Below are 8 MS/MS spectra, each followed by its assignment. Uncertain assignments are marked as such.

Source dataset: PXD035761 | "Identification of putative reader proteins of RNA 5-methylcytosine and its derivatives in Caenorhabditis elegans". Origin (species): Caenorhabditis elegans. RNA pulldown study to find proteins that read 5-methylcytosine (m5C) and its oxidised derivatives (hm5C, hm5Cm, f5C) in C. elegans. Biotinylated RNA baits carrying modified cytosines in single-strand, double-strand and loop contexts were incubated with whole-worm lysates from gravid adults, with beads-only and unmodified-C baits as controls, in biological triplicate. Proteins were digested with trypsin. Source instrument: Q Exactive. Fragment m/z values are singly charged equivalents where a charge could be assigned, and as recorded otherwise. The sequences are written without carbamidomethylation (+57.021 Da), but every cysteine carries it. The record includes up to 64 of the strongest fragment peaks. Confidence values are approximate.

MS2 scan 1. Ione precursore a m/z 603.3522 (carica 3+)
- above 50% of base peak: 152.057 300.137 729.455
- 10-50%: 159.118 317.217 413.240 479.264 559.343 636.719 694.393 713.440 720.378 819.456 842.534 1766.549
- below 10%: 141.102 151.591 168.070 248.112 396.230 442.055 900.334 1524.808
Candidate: LIHNQNVFLGLIEIGK, probability 0.90
Formula: C84H138N22O22 | Backbone bonds with an ion: 6 of 15
Marked peaks:
729.455,y7
819.456,b7
720.378,b6
559.343,y5
317.217,y3
413.240,internal GLIE
842.534,y8

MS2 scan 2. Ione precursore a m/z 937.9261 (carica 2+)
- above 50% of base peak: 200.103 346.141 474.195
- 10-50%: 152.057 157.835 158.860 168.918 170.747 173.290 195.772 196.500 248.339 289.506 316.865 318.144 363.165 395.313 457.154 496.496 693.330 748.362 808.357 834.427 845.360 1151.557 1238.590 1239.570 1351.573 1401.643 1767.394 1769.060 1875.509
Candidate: [Gln->pyro-Glu]-QYAQYSMLVDHFFDK, probability 0.90
Formula: C88H119N19O25S | Backbone bonds with an ion: 6 of 14
Marked peaks:
346.141,b3
474.195,b4
1238.590,y10
1401.643,y11
318.144,a3
1151.557,y9
363.165,internal YAQ
808.357,y6
693.330,y5

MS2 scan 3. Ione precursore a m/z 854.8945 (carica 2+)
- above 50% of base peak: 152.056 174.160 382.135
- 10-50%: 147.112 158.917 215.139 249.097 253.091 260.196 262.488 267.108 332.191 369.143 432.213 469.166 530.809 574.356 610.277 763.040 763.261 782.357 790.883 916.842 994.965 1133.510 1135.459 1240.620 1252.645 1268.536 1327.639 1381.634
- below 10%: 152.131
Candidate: [Acetyl]-SHDSSGEYMVSQVLK, probability 0.90
Formula: C72H113N19O27S | Backbone bonds with an ion: 6 of 14
Marked peaks:
382.135,b3
1240.620,y11
574.356,y5
147.112,y1
469.166,b4
260.196,y2
267.108,b2
249.097,b2-H2O

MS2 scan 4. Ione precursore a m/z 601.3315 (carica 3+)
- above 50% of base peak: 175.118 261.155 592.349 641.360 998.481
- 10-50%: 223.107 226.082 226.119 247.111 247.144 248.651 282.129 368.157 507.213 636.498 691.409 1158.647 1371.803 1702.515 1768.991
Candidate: ERELLNENIVFAINK, probability 0.90
Formula: C80H132N22O25 | Backbone bonds with an ion: 5 of 14
Marked peaks:
998.481,b8
592.349,y5
641.360,b5
261.155,y2
691.409,y6

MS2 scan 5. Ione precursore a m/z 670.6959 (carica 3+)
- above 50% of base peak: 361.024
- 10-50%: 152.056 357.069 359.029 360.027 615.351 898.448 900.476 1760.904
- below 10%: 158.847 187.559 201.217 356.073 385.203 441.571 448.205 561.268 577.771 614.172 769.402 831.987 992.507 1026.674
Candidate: VPSIFAIGDVIEGPM[Oxidation]LAHK, probability 0.60 / something unlisted, probability 0.40
Marked peaks:
898.448,y8
900.476,b9
615.351,b6
385.203,y7++
769.402,y7

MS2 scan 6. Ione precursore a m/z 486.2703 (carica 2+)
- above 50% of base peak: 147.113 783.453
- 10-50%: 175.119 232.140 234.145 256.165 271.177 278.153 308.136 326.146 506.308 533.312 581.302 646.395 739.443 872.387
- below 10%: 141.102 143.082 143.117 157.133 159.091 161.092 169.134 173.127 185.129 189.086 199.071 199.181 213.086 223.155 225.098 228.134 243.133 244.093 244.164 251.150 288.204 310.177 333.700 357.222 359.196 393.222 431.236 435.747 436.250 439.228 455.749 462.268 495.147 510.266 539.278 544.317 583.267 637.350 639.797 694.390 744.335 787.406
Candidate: TSHIAALMK, probability 0.99
Formula: C42H74N12O12S | Backbone bonds with an ion: 8 of 8
Marked peaks:
783.453,y7
147.113,y1
646.395,y6
533.312,y5
278.153,y2
326.146,b3
581.302,b6
256.165,internal IAA
308.136,b3-H2O
251.150,internal HI
157.133,internal IA-CO
694.390,b7
225.098,internal SH
189.086,b2
185.129,internal IA
143.082,internal AA
161.092,a2
393.222,internal HIAA
462.268,y4
223.155,internal HI-CO
435.747,y8++
510.266,b5
439.228,b4

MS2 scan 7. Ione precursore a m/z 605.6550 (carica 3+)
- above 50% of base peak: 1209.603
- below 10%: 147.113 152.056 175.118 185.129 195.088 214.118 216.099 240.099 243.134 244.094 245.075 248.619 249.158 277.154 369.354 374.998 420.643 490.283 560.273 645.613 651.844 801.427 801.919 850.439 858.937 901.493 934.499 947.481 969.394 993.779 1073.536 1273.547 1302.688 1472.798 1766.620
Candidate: VNEGLLELEEEERKK, probability 0.90
Formula: C77H131N21O29 | Backbone bonds with an ion: 5 of 14
Marked peaks:
1472.798,y12
214.118,b2
651.844,y10++
147.113,y1
1302.688,y10
947.481,y7
801.427,y13++

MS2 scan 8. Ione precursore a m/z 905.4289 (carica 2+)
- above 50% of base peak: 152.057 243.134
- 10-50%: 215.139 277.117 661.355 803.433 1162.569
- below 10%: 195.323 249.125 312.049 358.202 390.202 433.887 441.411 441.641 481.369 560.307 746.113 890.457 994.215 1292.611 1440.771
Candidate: IEFEEGTNSAATADNLK, probability 0.90
Formula: C76H120N20O31 | Backbone bonds with an ion: 7 of 16
Marked peaks:
243.134,b2
1162.569,y12
277.117,internal EF
661.355,y6
215.139,a2
803.433,y8
560.307,y5
890.457,y9
390.202,b3
249.125,internal EF-CO